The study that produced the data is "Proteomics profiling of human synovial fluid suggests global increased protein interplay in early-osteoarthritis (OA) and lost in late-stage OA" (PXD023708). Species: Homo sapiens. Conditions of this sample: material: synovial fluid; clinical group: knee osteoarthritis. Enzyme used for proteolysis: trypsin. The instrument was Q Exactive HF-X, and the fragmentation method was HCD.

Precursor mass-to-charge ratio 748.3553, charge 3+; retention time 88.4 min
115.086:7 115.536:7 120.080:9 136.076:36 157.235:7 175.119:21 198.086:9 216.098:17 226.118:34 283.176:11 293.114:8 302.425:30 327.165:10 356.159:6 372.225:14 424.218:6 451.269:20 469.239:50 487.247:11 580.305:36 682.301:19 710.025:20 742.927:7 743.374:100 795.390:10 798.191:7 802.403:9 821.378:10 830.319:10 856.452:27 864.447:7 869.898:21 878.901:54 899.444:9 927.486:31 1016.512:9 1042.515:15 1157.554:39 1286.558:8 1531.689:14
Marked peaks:
y1 +R	175.119
y3 +YL	451.269
y4 +E	580.305
y5 +Y	743.374
y6 +L	856.452
y7 +A	927.486
y8 +D	1042.515
y9 +N[Deamidated]	1157.554
y13	1531.689
y15++ +PQ	878.901
b3 +GGT	216.098
b6 +LGT	487.247
y14-H2O++	821.378
y15-H2O++	869.898
b3-H2O	198.086
b6-H2O	469.239
b9-H2O	795.390
int. PQ	226.118
int. YE	293.114
int. TPQ	327.165
immonium Y	136.076
Candidates:
#1 GGTLGTPQTGSEN[Deamidated]DALYEYLR: 99%
Chemical formula: C96H147N25O37
Theoretical neutral mass: 2242.0390 Da
Precursor mass error: +2.3 ppm
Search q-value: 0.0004
Protein match: Tetranectin (CLEC3B, P05452)
Position in protein: 102-122
Taxon: Homo sapiens
Residues whose order the peaks leave open: G1-T3, L4-T6, P7-Q8, T9-E12, Y19-L20